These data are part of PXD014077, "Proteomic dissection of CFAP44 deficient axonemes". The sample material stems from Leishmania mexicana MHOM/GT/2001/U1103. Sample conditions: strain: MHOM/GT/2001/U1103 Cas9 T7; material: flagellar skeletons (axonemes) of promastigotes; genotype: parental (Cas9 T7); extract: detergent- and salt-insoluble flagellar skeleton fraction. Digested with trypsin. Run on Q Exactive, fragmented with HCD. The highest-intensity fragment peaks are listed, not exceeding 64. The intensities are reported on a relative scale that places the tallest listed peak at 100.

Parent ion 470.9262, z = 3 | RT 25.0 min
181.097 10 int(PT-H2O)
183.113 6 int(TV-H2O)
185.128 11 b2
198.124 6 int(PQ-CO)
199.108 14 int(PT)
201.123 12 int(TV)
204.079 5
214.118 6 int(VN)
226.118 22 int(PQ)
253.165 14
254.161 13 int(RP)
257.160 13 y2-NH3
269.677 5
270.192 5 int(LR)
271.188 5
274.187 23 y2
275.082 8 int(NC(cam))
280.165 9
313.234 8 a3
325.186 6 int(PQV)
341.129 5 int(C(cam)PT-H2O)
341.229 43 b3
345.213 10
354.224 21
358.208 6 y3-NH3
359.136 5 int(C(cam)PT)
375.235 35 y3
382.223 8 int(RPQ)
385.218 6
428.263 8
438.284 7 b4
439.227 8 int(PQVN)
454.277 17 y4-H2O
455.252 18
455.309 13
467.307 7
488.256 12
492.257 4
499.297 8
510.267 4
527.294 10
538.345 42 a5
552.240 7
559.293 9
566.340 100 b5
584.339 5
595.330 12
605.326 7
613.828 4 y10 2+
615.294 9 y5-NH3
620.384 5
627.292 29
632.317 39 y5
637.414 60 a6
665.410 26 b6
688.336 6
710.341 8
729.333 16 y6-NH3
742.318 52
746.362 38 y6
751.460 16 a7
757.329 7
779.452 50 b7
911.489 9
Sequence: ALRPQVNC(cam)PTVR (prob. 0.99)
Calculated mass: 1409.7562 Da; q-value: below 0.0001; Protein's organism: Leishmania mexicana; Observed mass: 1409.757 Da; Order not fixed by the main ion series: A1-L2, C8-P9, V11-R12